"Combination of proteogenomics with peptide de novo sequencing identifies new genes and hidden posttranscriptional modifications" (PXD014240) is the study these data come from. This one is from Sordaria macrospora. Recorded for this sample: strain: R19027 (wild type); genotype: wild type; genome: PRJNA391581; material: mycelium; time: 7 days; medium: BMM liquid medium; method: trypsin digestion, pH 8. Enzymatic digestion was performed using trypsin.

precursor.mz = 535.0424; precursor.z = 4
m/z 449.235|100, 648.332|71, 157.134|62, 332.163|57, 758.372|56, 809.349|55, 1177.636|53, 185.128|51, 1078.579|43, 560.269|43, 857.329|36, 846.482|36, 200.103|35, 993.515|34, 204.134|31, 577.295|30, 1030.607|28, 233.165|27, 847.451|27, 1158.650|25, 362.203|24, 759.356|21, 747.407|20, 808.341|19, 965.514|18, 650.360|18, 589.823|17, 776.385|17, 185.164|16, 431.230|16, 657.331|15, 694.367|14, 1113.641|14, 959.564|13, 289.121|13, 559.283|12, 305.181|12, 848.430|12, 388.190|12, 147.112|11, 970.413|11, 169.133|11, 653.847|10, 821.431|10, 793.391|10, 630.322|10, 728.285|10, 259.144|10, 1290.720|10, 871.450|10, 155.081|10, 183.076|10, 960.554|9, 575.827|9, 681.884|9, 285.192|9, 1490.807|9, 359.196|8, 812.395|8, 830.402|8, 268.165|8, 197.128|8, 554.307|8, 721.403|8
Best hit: AIM[+15.9949]PVIKGHDVIAQAQSGTGK
Probability correct: 99%
Modifications: oxidation on M3
Chemical formula: C92H157N27O29S
Monoisotopic mass: 2136.1361 Da
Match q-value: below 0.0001
Order taken from the database: A1-I2, P4-D10
Matched peaks: 147.112: y1, 204.134: y2, 305.181: y3, 362.203: y4, 449.235: y5, 577.295: y6, 648.332: y7, 776.385: y8, 185.128: b2, 332.163: b3, 1078.579: b10, 1177.636: b11, 1290.720: b12, 559.283: y6-H2O, 560.269: y6-NH3, 630.322: y7-H2O, 758.372: y8-H2O, 759.356: y8-NH3, 830.402: y9-NH3, 268.165: b3-CH4SO, 1113.641: b11-CH4SO, 157.134: a2, 169.133: int PV-CO, 197.128: int PV, 200.103: int AQ